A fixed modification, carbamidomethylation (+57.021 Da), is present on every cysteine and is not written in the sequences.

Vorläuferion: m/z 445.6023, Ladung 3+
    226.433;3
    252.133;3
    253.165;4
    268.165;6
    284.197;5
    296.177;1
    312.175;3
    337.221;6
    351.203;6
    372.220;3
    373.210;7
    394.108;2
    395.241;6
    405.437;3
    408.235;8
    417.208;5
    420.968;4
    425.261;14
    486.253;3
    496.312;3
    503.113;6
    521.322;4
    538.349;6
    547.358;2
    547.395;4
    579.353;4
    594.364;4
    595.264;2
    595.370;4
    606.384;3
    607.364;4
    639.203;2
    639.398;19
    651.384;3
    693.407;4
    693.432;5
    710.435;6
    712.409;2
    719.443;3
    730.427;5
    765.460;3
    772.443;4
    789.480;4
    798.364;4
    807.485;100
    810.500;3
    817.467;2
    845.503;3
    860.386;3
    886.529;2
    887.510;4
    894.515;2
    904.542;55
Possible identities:
1. VAIFPPATLLHR (prob. 99%)
Mods: none
Mass error: -1.5 ppm
Cleavages seen: 8 of 11
Source protein: Triosephosphate isomerase (tpiA, Q9A733)
Location: 44-55
Taxon: Caulobacter vibrioides
Labelled peaks:
807.49 y7
904.54 y8
639.40 y5
425.26 y3
408.24 y3-NH3
538.35 y4
395.24 y7-H2O^2+
710.44 y6
284.20 b3
607.36 b6-H2O
521.32 y4-NH3
693.41 y6-NH3
789.48 y7-H2O
887.51 y8-NH3
312.18 y2
496.31 internal PATLL
886.53 y8-H2O

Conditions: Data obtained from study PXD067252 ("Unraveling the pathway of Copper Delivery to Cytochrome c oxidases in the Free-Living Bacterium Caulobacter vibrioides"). Organism: Caulobacter vibrioides NA1000. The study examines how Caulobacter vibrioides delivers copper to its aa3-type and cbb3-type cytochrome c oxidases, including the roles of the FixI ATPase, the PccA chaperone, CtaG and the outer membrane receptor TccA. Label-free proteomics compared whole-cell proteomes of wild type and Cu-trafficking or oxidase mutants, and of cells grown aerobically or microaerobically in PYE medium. The enzyme used for digestion was trypsin. Data were collected on timsTOF Pro.